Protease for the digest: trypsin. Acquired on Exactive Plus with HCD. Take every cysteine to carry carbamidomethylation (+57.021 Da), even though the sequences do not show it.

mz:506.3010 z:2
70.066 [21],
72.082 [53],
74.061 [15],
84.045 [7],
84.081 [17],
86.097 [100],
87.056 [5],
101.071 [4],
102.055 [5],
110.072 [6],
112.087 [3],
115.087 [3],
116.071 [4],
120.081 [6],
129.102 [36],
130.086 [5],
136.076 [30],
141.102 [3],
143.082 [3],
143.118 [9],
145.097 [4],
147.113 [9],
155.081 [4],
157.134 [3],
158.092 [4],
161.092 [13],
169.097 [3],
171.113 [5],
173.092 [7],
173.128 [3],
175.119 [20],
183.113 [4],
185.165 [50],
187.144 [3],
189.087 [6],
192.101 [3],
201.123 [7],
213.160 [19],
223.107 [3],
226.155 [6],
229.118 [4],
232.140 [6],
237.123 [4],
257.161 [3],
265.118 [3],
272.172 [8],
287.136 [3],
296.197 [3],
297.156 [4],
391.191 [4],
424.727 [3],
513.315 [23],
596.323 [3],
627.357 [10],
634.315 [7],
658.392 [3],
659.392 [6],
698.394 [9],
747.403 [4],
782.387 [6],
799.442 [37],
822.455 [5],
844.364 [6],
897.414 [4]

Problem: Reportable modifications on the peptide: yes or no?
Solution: Negative.

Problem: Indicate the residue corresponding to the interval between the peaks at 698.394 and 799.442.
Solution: The gap amounts to 101.048; the matching residue is threonine (T) at residue mass 101.048.

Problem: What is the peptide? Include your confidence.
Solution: LVTANPGIAR
Conf.: 99%
Alternative assignments: none in contention

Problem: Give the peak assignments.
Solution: 86.097 -> imm L/I, 72.082 -> imm V, 185.165 -> a2, 799.442 -> y8, 513.315 -> y5, 70.066 -> imm P, 175.119 -> y1, 213.160 -> b2, 74.061 -> imm T, 627.357 -> y6, 143.118 -> internal-GI-CO, 698.394 -> y7, 201.123 -> internal-VT, 173.092 -> internal-TA, 171.113 -> internal-GI, 87.056 -> imm N, 155.081 -> internal-PG, 145.097 -> internal-TA-CO, 183.113 -> internal-VT-H2O, 158.092 -> y1-NH3, 112.087 -> imm R-NH3, 257.161 -> y5++, 173.128 -> internal-VT-CO, 287.136 -> internal-TAN, 296.197 -> b3-H2O

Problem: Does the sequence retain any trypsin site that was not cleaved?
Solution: Zero missed sites.